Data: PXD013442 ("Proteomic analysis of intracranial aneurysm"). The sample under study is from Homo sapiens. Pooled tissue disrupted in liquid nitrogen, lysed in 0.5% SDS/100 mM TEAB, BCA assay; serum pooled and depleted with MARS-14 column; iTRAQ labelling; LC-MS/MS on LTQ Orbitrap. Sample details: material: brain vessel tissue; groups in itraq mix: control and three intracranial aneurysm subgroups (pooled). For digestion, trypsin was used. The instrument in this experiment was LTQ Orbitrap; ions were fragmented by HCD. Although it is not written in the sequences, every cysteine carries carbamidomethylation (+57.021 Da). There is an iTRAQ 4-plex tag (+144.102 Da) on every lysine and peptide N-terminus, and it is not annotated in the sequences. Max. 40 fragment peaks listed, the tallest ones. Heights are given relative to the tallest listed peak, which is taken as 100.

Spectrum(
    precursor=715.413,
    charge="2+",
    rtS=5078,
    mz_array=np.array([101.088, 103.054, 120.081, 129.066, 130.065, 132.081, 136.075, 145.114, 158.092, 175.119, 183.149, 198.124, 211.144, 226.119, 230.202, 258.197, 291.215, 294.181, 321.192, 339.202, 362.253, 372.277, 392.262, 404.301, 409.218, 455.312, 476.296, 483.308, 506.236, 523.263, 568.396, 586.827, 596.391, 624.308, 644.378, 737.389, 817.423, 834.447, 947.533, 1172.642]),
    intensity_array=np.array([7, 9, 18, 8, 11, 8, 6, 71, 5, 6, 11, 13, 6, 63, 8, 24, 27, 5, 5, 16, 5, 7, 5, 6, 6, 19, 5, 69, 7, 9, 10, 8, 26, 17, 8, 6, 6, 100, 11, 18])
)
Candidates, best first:
1) LPQLPITNFSR (confidence 0.99)
Molecular formula: C63[13C]3H108N17[15N]O17; Share of listed intensity explained: 71%; Cleavages seen: 8 of 10; Source protein: Filamin-A (FLNA, P21333); Species: Homo sapiens; Order taken from the database: P2-Q3, F9-S10
Assigned peaks: 120.081 [imm(F)], 158.092 [y1-NH3], 175.119 [y1], 183.149 [int. LP-CO], 198.124 [int. PQ-CO], 211.144 [int. LP], 226.119 [int. PQ], 230.202 [a1], 258.197 [b1], 339.202 [int. PQL], 409.218 [y3], 455.312 [a3], 483.308 [b3], 506.236 [y4-NH3], 523.263 [y4], 568.396 [a4], 586.827 [y10++], 596.391 [b4], 624.308 [y5], 737.389 [y6], 817.423 [y7-NH3], 834.447 [y7], 947.533 [y8], 1172.642 [y10]